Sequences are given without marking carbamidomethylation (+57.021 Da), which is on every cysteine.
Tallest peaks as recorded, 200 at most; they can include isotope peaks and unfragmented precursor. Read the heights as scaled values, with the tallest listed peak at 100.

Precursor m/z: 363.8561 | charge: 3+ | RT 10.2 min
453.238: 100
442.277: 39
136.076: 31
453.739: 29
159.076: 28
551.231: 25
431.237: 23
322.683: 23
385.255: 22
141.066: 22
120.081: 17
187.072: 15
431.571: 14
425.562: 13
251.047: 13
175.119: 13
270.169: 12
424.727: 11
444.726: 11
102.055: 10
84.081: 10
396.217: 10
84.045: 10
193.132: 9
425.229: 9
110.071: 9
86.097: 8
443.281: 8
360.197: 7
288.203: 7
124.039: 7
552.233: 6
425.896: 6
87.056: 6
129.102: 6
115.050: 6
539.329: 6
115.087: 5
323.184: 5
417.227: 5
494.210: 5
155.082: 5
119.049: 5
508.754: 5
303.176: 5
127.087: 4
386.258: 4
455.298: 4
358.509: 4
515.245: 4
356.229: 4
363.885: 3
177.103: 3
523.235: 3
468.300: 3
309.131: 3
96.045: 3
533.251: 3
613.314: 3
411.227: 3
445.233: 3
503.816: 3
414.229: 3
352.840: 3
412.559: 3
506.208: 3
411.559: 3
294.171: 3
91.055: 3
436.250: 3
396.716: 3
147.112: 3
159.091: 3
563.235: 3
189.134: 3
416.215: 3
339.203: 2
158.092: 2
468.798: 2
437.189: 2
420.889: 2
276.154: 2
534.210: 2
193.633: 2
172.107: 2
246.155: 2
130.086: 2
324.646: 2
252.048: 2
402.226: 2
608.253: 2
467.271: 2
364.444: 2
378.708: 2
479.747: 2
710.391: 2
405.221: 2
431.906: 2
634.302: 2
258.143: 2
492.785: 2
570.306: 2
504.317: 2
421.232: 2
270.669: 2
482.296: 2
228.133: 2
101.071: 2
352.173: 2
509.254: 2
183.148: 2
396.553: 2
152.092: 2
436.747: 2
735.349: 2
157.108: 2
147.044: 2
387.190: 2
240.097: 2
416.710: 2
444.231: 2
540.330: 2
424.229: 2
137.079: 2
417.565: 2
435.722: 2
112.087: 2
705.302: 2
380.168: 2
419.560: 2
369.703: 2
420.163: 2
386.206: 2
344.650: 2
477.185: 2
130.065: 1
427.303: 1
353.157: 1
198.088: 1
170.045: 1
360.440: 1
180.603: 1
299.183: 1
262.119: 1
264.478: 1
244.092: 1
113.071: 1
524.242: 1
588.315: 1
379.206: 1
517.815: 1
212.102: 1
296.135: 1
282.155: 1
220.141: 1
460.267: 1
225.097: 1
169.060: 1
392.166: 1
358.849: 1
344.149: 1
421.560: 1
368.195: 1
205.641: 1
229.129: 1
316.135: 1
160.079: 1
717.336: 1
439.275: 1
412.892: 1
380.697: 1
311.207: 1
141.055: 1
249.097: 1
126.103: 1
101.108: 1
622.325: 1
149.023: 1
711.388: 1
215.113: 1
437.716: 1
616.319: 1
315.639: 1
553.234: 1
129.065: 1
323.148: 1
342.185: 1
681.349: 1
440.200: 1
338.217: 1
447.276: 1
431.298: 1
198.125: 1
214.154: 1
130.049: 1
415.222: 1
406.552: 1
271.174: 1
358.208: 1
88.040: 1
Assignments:
y1	175.119
y2	288.203
y3	385.255
y3^2	193.132
y4	442.277
y5	539.329
y5^2	270.169
y8	710.391
y9^2	424.229
b2	115.050
b4	380.168
b5	437.189
b6	494.210
b7	551.231
b8^2	324.646
b9	705.302
b9^2	353.157
y1-18	157.108
y1-17	158.092
y10-17^2	479.747
b3-18	225.097
b5-17	420.163
b6-17	477.185
b7-17	534.210
b8-18^2	315.639
b8-17^2	316.135
b9-18^2	344.149
a2	87.056
a3	215.113
a4	352.173
a7	523.235
int. GGP	212.102
int. HGGG	309.131
int. GQH	323.148
immonium Q-17	84.045
immonium L/I	86.097
immonium Q	101.071
immonium H	110.071
immonium R-17	112.087
y3^2 M+1	193.633
y5^2 M+1	270.669
y3 M+1	386.258
y4 M+1	443.281
a7 M+1	524.242
y5 M+1	540.330
b7 M+1	552.233
b7 M+2	553.234
Interpretation: GGQHGGGPGPLR (confidence 0.99)
Calculated monoisotopic mass: 1088.5475 Da; Share of listed intensity explained: 27%; Cleavages seen: 10 of 11; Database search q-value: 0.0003; From protein: Zinc finger protein ZXDC (ZXDC, Q2QGD7); Protein's organism: Homo sapiens; Order taken from the database: none

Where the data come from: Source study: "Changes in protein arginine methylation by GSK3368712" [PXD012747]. The sample analysed here came from Homo sapiens. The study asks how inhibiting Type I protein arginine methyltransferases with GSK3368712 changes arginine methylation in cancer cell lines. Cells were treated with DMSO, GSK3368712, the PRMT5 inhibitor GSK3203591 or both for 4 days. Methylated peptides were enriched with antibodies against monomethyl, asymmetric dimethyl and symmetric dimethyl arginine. Digestion protease: trypsin. Fragmentation type: HCD.